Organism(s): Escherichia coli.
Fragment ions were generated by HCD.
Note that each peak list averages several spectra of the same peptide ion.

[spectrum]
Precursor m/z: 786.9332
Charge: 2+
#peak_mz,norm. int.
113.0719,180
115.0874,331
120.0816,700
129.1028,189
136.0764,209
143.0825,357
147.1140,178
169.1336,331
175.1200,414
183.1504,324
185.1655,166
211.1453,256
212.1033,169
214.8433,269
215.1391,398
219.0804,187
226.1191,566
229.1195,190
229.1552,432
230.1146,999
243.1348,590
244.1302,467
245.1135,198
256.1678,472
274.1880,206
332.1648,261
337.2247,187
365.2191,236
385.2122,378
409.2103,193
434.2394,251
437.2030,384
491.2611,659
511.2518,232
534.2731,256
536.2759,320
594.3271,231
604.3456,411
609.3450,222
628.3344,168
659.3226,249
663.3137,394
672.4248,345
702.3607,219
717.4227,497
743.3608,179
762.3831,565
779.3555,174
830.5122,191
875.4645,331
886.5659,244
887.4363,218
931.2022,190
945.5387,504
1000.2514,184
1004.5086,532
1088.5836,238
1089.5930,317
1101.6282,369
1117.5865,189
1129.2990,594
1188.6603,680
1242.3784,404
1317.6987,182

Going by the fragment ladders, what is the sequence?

For precursor m/z 786.9332 and charge 2+: neutral mass 1571.852 Da.

y ladder, starting at 19.018 for water plus a proton, read from the C-terminus:
y1 175.1200: +156.1022 = R
y(n) 434.2394: +259.1194 = maybe C + R, or K + M; order not shown
y(n) 491.2611: +57.0217 = G
y(n) 604.3456: +113.0845 = L/I
y(n) 717.4227: +113.0771 = L/I
y(n) 830.5122: +113.0895 = L/I
y(n) 945.5387: +115.0265 = D
y(n) 1101.6282: +156.0895 = maybe R, or G + V; order not shown
y(n) 1188.6603: +87.0321 = S
y(n) 1317.6987: +129.0384 = E
Step from the last y ion to MH+: 255.16 = maybe R + V; order not shown

Start at 1.007 (a proton) and follow the b series from the N-terminus:
b(n) 143.0825: +142.0752 = tentatively A + A
b(n) 256.1678: +113.0853 = L/I
b(n) 385.2122: +129.0444 = E
b(n) 628.3344: +243.1222 = maybe D + K, or R + S; order not shown
b(n) 743.3608: +115.0264 = D

So far the sequence reads [gap 142.0752]LES[gap 156.0895]DLLLG[gap 259.1194]R, with masses in place of the unread parts. L is written for L/I.

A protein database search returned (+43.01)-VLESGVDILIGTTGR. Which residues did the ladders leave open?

The gap of 142.0752 is (+43.01)-V, calculated 142.074.
The gap of 156.0895 is GV, calculated 156.090.
The gap of 259.1194 is TTG, calculated 259.117.
Whole peptide: calculated 1571.852 Da, measured 1571.852.

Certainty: 0.99
Peak annotations: 115.09 is a1, 143.08 is b1, 175.12 is y1, 226.12 is int. SGV-H2O, 244.13 is int. SGV, 256.17 is b2, 385.21 is b3, 434.24 is y4, 491.26 is y5, 511.25 is b5-H2O, 604.35 is y6, 628.33 is b6, 717.42 is y7, 743.36 is b7, 830.51 is y8, 945.54 is y9, 1101.63 is y11, 1188.66 is y12, 1317.70 is y13